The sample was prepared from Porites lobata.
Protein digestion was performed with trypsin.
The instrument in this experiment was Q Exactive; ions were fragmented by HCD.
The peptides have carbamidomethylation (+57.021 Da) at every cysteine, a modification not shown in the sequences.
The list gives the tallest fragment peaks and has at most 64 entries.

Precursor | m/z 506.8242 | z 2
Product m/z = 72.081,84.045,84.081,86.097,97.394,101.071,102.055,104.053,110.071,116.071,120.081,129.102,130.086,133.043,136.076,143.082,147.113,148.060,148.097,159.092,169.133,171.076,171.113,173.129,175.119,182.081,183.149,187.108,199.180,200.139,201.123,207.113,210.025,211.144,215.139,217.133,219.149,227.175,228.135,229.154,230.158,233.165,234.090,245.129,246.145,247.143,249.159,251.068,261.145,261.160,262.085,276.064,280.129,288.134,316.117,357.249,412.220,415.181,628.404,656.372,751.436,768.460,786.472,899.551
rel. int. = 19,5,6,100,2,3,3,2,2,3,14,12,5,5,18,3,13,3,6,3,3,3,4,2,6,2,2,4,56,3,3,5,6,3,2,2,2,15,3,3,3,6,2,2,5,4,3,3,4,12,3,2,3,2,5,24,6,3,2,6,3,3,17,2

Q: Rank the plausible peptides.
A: LLGTATVPLK
Posterior probability: 99%

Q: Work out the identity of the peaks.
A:
86.10,L/I immonium
199.18,a2
357.25,y3
72.08,V immonium
786.47,y8
227.18,b2
147.11,y1
129.10,y1-H2O
84.08,K-NH3 immonium
130.09,y1-NH3
171.11,int(LG)
768.46,y8-H2O
211.14,int(PL)
201.12,int(TV)
173.13,int(TV-CO)
628.40,y6
899.55,y9
183.15,int(PL-CO)

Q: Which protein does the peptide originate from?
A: C2 domain-containing protein (PLOB_00025466, A0ABN8NP15), residues 125 to 134.

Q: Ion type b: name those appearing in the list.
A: b2.